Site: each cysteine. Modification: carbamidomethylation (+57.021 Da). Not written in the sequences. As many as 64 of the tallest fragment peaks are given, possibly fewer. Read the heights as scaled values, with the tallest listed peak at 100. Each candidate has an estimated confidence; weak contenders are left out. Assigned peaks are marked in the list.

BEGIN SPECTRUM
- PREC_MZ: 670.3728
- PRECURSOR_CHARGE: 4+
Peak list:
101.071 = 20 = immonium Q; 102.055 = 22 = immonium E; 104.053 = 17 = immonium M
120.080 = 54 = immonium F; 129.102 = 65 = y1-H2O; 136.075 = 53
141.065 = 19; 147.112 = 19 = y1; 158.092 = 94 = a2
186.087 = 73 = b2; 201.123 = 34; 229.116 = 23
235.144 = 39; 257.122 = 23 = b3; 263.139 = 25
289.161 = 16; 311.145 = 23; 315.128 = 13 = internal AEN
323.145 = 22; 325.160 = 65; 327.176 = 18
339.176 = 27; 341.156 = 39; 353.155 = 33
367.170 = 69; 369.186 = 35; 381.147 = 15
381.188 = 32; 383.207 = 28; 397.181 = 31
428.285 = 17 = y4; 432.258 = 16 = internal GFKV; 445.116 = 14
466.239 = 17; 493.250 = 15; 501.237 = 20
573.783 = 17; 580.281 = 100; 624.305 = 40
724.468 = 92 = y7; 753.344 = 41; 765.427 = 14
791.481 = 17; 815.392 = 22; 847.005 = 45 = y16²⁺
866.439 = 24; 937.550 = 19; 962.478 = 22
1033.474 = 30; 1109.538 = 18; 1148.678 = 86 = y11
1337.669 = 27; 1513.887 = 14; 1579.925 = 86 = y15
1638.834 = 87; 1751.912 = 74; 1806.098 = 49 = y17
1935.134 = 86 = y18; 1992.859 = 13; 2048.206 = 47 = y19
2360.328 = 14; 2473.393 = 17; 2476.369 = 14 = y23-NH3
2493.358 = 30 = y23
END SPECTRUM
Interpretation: NAAENMLEILGFKVPQAQPAKPALK
Estimated confidence: 90%
Runners-up: none
Modifications: none | Chemical formula: C121H200N32O34S | Calculated mass: 2677.4625 Da | Share of listed intensity explained: 42% | Bond coverage: 11 of 24 | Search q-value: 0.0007 | Measured neutral mass: 2677.462 Da | Order taken from the database: N1-A2, E4-M6, G11-V14, P15-Q18, P19-K21, P22-L24

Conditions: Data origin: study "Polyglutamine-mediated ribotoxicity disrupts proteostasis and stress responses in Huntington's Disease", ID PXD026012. Species listed for the study: Homo sapiens and Mus musculus. Sample details: method: HCD, Orbitrap MS/MS peak list (MaxQuant). Protein cleavage by trypsin. Multiply charged fragments may be listed at their singly charged m/z, since the data were charge-deconvoluted.